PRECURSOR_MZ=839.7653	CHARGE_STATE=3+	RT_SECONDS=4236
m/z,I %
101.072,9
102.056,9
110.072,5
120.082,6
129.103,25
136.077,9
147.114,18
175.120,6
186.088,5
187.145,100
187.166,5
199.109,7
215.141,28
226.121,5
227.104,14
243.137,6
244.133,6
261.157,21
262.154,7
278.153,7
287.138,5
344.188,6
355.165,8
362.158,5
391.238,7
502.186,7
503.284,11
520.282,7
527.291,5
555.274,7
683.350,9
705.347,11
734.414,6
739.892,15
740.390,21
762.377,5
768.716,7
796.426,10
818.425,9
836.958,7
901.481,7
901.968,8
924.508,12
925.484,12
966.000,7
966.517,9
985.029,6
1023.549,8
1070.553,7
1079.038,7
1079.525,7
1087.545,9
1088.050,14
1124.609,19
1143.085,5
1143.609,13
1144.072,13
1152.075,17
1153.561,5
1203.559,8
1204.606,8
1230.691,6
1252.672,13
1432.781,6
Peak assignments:
| m/z | ion |
|---|---|
| 147.114 | y(1) |
| 261.157 | y(2) |
| 503.284 | y(4) |
| 705.347 | y(6) |
| 818.425 | y(7) |
| 1204.606 | y(10) |
| 836.958 | y(14)(2+) |
| 901.481 | y(15)(2+) |
| 966.000 | y(16)(2+) |
| 1087.545 | y(18)(2+) |
| 1152.075 | y(19)(2+) |
| 215.141 | b(2) |
| 344.188 | b(3) |
| 129.103 | y(1)-H2O |
| 244.133 | y(2)-NH3 |
| 243.137 | y(4)-H2O(2+) |
| 1079.038 | y(18)-NH3(2+) |
| 187.145 | a(2) |
| 102.056 | Imm-E |
| 1088.050 | y(18)(2+) iso1 |
Top hit: TLENEEEIKNLEKELSDLENK
Chance of being right: 99%
Modified residues: none | Precursor mass error: +9.8 ppm | Share of listed intensity explained: 47% | Bond coverage: 11 of 20 | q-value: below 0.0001 | Protein's organism: Saccharomyces cerevisiae | Order not fixed by the main ion series: T1-L2, N4-E5, I8-L11, E12-E14, S16-D17, L18-E19

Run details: The sample comes from Saccharomyces cerevisiae. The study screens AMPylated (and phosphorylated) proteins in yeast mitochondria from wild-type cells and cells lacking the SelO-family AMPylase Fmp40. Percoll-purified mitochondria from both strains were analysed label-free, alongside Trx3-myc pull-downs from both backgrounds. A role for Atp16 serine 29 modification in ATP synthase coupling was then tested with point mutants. Conditions of this sample: material: mitochondria; genotype: fmp40 deletion; method: Orbitrap Exploris 480, DDA positive mode. The protein sample was treated with trypsin for digestion. The experiment used HCD for fragmentation.